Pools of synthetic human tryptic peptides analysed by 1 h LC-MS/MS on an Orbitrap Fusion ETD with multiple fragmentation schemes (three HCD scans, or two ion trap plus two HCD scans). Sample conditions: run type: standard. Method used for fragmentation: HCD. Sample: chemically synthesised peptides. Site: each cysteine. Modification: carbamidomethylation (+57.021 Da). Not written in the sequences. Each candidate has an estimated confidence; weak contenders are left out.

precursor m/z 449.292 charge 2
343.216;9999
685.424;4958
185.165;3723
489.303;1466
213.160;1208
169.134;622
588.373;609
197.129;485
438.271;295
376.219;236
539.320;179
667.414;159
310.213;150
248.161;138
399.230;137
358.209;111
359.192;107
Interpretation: VIPVLQTK (99%)
Formula: C42H76N10O11
Calculated monoisotopic mass: 896.5695 Da
Share of listed intensity explained: 99%
Observed mass: 896.569 Da
Order not fixed by the main ion series: V1-I2, T7-K8
Fragment annotation: 343.22 [y6++] | 685.42 [y6+] | 185.17 [a2+] | 489.30 [y4+] | 213.16 [b2+] | 169.13 [internal PV-CO] | 588.37 [y5+] | 197.13 [internal PV] | 438.27 [internal PVLQ] | 376.22 [y3+] | 539.32 [internal PVLQT] | 667.41 [y6-H2O+] | 310.21 [b3+] | 248.16 [y2+] | 358.21 [y3-H2O+] | 359.19 [y3-NH3+]